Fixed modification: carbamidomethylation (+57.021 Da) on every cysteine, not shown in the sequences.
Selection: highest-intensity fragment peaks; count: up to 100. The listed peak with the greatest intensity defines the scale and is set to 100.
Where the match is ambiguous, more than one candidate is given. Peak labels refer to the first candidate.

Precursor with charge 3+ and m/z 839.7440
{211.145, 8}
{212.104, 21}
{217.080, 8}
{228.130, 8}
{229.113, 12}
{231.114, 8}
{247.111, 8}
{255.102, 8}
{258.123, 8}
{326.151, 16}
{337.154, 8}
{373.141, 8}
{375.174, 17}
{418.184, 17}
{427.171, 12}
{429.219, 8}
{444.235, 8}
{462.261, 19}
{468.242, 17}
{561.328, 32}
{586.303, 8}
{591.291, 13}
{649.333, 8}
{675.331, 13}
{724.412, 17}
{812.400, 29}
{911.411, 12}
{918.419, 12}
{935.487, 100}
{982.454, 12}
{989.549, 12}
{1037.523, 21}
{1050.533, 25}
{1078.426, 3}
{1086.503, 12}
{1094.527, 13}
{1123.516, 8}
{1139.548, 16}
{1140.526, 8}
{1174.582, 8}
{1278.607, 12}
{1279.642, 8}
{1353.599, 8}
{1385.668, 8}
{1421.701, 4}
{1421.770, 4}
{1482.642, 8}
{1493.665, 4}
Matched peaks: 462.26: y4, 561.33: y5, 724.41: y6, 935.49: y8, 468.24: y8++, 1050.53: y9, 1278.61: y11, 1037.52: y19++, 1094.53: y20++, 217.08: b2, 427.17: b4-NH3
Match: TDLNPNNLKGGDDLDPNYVLSSR (0.90)
Monoisotopic mass: 2516.2143 Da
Bond coverage: 9 of 22
Source protein: creatine kinase (CKB, A0A060VY25)
Residues: 108-130
Species: Oncorhynchus mykiss
Order not fixed by the main ion series: T1-D2, P5-D12, D13-L14, P16-N17, L20-R23

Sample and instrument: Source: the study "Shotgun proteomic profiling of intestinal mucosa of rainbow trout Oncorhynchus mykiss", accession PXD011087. Sample: Oncorhynchus mykiss. Conditions of this sample: material: posterior intestinal mucosa; treatment: Yersinia ruckeri biotype 2 (A7959-11) bath exposure; time: 3 days post exposure; extract: FASP tryptic digest. Digestion: trypsin. Instrument | TripleTOF 5600.